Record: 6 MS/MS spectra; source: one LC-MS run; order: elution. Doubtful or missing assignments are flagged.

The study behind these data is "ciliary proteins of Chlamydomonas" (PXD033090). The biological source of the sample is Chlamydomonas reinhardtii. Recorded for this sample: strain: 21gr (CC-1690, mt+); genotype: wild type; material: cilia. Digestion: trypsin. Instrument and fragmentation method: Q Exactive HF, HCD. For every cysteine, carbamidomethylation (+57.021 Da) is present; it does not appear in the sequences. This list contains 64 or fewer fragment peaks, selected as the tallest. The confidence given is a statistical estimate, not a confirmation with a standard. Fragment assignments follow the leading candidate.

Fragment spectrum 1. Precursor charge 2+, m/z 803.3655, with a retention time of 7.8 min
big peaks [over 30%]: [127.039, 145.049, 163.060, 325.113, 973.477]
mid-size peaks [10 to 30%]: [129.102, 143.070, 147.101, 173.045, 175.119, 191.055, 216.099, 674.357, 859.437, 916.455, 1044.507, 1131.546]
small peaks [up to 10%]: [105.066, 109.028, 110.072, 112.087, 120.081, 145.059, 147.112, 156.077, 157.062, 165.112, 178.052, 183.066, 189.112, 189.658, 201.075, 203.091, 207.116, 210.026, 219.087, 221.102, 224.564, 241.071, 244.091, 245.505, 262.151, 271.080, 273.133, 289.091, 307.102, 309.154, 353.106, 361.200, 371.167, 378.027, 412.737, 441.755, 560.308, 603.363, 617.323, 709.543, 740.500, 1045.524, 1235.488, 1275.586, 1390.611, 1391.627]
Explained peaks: {"y1": 175.12, "y2": 262.15, "y6": 560.31, "y8": 674.36, "y11": 859.44, "y12": 916.46, "y13": 973.48, "y14": 1044.51, "y15": 1131.55, "y17": 1275.59, "y18": 1390.61, "b2": 216.10, "immonium R-17": 112.09}
Likeliest peptide: SQDGSSAGGGGAGGAGGLSR
Confidence in the match: 99%

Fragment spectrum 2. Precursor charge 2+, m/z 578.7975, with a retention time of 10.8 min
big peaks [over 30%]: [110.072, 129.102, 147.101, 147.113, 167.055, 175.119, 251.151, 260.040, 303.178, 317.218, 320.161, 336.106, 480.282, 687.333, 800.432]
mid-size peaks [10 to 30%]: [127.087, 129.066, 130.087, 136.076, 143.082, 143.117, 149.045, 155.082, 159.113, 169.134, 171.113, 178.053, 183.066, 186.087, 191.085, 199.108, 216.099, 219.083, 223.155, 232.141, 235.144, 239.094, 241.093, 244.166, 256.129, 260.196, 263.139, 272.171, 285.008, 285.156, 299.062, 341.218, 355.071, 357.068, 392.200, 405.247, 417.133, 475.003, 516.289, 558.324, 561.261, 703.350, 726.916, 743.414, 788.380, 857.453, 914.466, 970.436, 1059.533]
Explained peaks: {"y1": 175.12, "y2": 232.14, "y3": 303.18, "y5": 516.29, "y8": 743.41, "y9": 800.43, "y10": 857.45, "b2": 129.07, "b3": 186.09}
Likeliest peptide: AGGGGGGGGLNVAGR
Confidence in the match: 95%

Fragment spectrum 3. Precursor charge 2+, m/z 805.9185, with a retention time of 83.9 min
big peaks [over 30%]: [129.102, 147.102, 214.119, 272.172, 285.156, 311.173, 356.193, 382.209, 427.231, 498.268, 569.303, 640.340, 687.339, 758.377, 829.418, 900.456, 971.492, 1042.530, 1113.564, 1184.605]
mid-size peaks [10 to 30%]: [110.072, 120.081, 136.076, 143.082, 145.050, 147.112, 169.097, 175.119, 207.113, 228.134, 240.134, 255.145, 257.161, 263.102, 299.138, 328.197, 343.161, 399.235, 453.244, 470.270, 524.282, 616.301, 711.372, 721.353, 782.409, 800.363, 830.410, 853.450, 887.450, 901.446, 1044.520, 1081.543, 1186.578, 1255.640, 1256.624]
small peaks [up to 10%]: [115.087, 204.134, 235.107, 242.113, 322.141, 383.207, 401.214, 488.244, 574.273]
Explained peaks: {"y1": 175.12, "y2": 272.17, "y3": 401.21, "y4": 488.24, "y6": 616.30, "y7": 687.34, "y8": 758.38, "y9": 829.42, "y10": 900.46, "y11": 971.49, "y12": 1042.53, "y13": 1113.56, "y14": 1184.61, "y15": 1255.64, "b2": 143.08, "b3": 214.12, "b4": 285.16, "b5": 356.19, "b6": 427.23, "b7": 498.27, "b8": 569.30, "b9": 640.34, "b10": 711.37, "b11": 782.41, "b12": 853.45, "y2-17": 255.15, "y3-18": 383.21, "a2": 115.09, "a4": 257.16, "a5": 328.20, "a6": 399.24, "a7": 470.27}
Likeliest peptide: AAAAAAAAAAAAAAGASEPR
Confidence in the match: 99%

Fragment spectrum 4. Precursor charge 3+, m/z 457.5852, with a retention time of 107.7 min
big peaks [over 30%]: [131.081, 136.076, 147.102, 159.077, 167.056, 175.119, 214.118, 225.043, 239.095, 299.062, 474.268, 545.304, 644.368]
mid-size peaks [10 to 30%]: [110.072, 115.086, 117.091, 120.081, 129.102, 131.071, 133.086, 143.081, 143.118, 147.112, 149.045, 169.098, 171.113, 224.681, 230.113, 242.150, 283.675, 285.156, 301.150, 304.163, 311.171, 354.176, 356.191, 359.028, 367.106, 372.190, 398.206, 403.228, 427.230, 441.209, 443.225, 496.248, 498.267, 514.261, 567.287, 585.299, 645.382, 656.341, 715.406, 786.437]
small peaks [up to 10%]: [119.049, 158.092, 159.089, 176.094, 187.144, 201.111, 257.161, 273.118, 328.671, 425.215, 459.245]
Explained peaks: {"y1": 175.12, "y2": 304.16, "y3": 403.23, "y4": 474.27, "y5": 545.30, "y6": 644.37, "y7": 715.41, "y8": 786.44, "b2": 159.08, "b3": 230.11, "b4": 301.15, "b5": 372.19, "b6": 443.23, "b7": 514.26, "b8": 585.30, "b9": 656.34, "y1-17": 158.09, "b5-18": 354.18, "b6-18": 425.22, "b7-18": 496.25, "b8-18": 567.29, "a2": 131.08, "internal AA-28": 115.09, "internal AA": 143.08, "internal AV-28": 143.12, "internal AV": 171.11, "internal AAA": 214.12, "internal AAV": 242.15, "internal AAAA": 285.16}
Likeliest peptide: SAAAAAAAAAVAAVER
Confidence in the match: 99%

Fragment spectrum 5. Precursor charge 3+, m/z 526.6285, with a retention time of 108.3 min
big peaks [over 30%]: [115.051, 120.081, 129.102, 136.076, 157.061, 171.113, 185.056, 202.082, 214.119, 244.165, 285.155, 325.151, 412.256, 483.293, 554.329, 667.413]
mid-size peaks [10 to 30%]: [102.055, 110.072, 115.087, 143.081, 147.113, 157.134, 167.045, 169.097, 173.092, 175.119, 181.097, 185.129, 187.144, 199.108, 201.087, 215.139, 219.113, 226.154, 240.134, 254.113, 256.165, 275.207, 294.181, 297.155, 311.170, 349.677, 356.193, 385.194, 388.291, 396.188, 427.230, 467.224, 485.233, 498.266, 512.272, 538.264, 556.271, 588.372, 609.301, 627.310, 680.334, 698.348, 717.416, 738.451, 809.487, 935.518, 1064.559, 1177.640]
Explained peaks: {"y1": 175.12, "b2": 143.08, "b3": 214.12, "b4": 285.16, "b5": 356.19, "b6": 427.23, "b7": 498.27, "a2": 115.09}
Likeliest peptide: AAAAAAAAVAAAPPAGTVR
Confidence in the match: 45%
Probably mixed in: SNPTLEAFEAELKK, 3+, precursor 526.28. Ions: y1 147.11, b2 202.08, y2 275.21, y3 388.29, y5 588.37, y6 717.42, y8 935.52, y9 1064.56, y10 1177.64

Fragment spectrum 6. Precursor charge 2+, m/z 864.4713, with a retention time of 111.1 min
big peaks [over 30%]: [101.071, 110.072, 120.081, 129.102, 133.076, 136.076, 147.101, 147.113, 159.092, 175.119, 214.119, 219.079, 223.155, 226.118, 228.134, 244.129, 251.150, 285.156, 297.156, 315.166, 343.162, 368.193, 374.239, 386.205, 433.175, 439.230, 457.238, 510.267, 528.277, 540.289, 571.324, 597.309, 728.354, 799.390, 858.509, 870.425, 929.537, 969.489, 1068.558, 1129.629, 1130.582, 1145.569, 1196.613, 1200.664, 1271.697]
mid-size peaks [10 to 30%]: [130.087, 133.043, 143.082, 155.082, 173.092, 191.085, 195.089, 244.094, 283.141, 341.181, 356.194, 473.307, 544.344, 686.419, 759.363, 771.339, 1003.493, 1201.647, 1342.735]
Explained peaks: {"y1": 147.11, "y4": 374.24, "y5": 473.31, "y6": 544.34, "y8": 686.42, "y10": 858.51, "y11": 929.54, "y13": 1129.63, "y14": 1200.66, "y15": 1271.70, "y16": 1342.74, "b2": 173.09, "b3": 244.13, "b4": 315.17, "b5": 386.21, "b6": 457.24, "b7": 528.28, "b9": 728.35, "b10": 799.39, "b11": 870.43, "y1-18": 129.10, "y1-17": 130.09, "b2-18": 155.08, "b3-18": 226.12, "b4-18": 297.16, "b5-18": 368.19, "b6-18": 439.23, "b7-18": 510.27, "internal AA": 143.08, "internal AAA": 214.12, "internal AVG": 228.13, "internal AAAA": 285.16, "internal AAAE": 343.16}
Likeliest peptide: ATAAAAAAEAATAAAAVGAVK
Confidence in the match: 99%